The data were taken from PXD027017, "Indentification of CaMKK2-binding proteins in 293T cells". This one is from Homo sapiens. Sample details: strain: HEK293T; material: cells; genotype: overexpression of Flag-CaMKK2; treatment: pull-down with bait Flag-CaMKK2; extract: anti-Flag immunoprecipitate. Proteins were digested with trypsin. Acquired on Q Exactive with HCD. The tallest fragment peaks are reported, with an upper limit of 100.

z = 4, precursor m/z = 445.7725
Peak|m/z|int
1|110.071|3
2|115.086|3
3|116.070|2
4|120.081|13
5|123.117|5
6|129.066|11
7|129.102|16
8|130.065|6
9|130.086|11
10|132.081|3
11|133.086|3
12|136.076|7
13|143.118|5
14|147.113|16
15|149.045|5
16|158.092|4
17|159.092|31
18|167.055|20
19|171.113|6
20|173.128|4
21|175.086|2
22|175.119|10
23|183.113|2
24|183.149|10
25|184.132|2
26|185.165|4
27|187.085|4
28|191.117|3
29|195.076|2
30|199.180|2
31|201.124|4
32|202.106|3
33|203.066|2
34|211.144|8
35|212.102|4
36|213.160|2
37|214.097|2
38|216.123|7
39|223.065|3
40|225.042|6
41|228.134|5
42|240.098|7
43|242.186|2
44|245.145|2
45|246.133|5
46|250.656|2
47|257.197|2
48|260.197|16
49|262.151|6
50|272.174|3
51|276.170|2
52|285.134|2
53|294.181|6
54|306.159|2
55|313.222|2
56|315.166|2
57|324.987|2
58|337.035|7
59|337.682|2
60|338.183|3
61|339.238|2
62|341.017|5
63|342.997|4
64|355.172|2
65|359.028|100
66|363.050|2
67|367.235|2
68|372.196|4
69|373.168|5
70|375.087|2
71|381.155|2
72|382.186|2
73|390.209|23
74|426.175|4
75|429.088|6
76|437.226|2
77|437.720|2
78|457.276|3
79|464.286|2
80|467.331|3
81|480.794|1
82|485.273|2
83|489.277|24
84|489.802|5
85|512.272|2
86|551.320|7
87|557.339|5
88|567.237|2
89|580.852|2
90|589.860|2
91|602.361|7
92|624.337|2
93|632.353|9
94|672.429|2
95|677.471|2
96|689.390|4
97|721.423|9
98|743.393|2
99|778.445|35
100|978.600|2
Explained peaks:
* 489.277 = y4
* 390.209 = y3
* 129.102 = b2++
* 175.119 = y1
* 602.361 = y5
* 262.151 = y2
* 489.802 = b9++
* 689.390 = y6
* 372.196 = y3-H2O
* 158.092 = y1-NH3
* 467.331 = b4
* 589.860 = b11++
* 978.600 = b9
* 512.272 = int PLVSD
* 245.145 = y4++
* 257.197 = b2
* 315.166 = int VQS
* 580.852 = b11-H2O++
* 339.238 = b6++
* 677.471 = b6
* 480.794 = b9-H2O++
ID: KKPLPLVSDLSLVQSR
Est. probability: 0.99
Monoisotopic mass: 1779.0618 Da | Precursor error: -0.5 ppm | Cleavages seen: 10 of 15 | Species: Homo sapiens | Order not fixed by the main ion series: P3-L4, P5-L6, V7-D9